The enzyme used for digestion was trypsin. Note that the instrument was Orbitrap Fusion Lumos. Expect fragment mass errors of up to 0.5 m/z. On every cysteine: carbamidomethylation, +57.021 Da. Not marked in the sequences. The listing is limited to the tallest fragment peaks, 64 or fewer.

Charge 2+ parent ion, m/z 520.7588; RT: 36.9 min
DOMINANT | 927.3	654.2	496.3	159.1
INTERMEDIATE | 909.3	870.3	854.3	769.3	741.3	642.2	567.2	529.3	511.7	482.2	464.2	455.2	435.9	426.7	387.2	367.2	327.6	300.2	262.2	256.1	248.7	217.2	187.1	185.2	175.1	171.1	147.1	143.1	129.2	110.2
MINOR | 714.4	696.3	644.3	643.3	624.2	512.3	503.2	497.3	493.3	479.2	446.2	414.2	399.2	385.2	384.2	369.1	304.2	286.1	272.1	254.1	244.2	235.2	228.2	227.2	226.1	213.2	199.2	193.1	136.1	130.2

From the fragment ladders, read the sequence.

Precursor m/z 520.7588 at 2+ works out to 1039.503 Da neutral mass.

In the y series, reading runs from the C-terminus and begins at water plus a proton (19.018):
y1 175.1: +156.1 = R
y2 262.2: +87.1 = S
y3 399.2: +137.0 = H
y4 496.3: +97.1 = P
y5 567.2: +70.9 = A
y6 654.2: +87.0 = S
y7 769.3: +115.1 = D
y8 870.3: +101.0 = T
y9 927.3: +57.0 = G
Whole peptide (MH+) minus the last y ion: 113.2 = L/I

Reading the b ions from the N-terminus, with a proton (1.007) as the start:
b2 171.1: +170.1 = a gap consistent with A + V, or G + L/I
b3 272.1: +101.0 = T
b4 387.2: +115.1 = D
b ion 642.2: +255.0 = a gap consistent with R + V
From the final b ion to the whole peptide (MH+ minus water): 380.3 = unidentified residues

So the match is LGTDSAPHSR, and its mass works out to 1039.505 Da. Telling L from I takes more than these masses.

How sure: confident
Peak assignments: 175.1 [y1 +R], 262.2 [y2 +S], 399.2 [y3 +H], 496.3 [y4 +P], 567.2 [y5 +A], 654.2 [y6 +S], 327.6 [y6^2+], 769.3 [y7 +D], 385.2 [y7^2+], 870.3 [y8 +T], 435.9 [y8^2+], 927.3 [y9 +G], 464.2 [y9^2+], 171.1 [b2 +LG], 272.1 [b3 +T], 387.2 [b4 +D], 642.2 [b7 +SAP], 479.2 [y4-NH3], 426.7 [y8-H2O^2+], 909.3 [y9-H2O], 254.1 [b3-H2O], 369.1 [b4-H2O], 624.2 [b7-H2O], 143.1 [a2], 446.2 [a5], 511.7 [prec-H2O^2+], 497.3 [y4 iso1], 643.3 [b7 iso1]